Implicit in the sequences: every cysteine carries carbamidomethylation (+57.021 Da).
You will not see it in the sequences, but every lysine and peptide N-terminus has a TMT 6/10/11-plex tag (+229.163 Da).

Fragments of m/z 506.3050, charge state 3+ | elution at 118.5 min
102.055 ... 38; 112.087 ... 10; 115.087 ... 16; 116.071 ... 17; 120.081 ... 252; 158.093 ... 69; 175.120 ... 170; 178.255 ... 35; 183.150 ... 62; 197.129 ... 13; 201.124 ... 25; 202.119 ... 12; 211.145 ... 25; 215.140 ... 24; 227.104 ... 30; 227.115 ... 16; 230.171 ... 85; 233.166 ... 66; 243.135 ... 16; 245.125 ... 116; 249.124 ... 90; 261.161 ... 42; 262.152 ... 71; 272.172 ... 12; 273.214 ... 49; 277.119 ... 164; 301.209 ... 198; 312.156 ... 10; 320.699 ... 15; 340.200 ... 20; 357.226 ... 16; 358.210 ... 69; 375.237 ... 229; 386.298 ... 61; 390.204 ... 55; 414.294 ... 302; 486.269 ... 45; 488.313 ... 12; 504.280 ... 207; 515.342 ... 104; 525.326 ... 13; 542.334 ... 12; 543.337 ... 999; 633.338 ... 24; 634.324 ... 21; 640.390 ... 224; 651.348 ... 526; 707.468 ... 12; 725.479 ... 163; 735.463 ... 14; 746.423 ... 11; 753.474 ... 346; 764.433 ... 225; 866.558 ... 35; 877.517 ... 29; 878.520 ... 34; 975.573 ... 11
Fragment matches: y1+ +R at 175.120, y2+ +S at 262.152, y3+ +L at 375.237, y4+ +E at 504.280, y5+ +F at 651.348, y6+ +I at 764.433, y7+ +L at 877.517, b1+ +A at 301.209, b2+ +L at 414.294, b3+ +E at 543.337, b4+ +P at 640.390, b5+ +L at 753.474, b6+ +I at 866.558, y1-NH3+ at 158.093, y2-NH3+ at 245.125, y3-H2O+ at 357.226, y3-NH3+ at 358.210, y4-H2O+ at 486.269, y5-H2O+ at 633.338, y5-NH3+ at 634.324, y6-H2O+ at 746.423, b3-H2O+ at 525.326, b5-H2O+ at 735.463, a1+ at 273.214, a2+ at 386.298, a3+ at 515.342, a5+ at 725.479, int PL-CO at 183.150, int LS at 201.124, int PL at 211.145, int LE-CO at 215.140, int EP at 227.104, int IF-CO at 233.166, int LE at 243.135, int FE-CO at 249.124, int IF at 261.161, int FE at 277.119, int IFE at 390.204, immonium E at 102.055, immonium R-NH3 at 112.087, immonium F at 120.081, intact tag at 230.171
Peptide candidates:
1. ALEPLIFELSR, near certain
Formula: C68[13C]4H118N15[15N]O19
Calculated mass: 1515.8864 Da
Mass error: +4.5 ppm
Intensity explained: 96%
Taxon: Desulfitobacterium hafniense
Neutral mass: 1515.893 Da

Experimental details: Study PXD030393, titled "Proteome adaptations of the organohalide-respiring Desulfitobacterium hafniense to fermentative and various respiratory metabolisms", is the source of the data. The analysed material came from Desulfitobacterium hafniense DCB-2. The sample: strain: DCB-2; material: cells; extract: OFF-Gel peptide fraction; fraction: 02. The digestion used trypsin. Fragmentation by HCD; spectra measured on Orbitrap Fusion Lumos.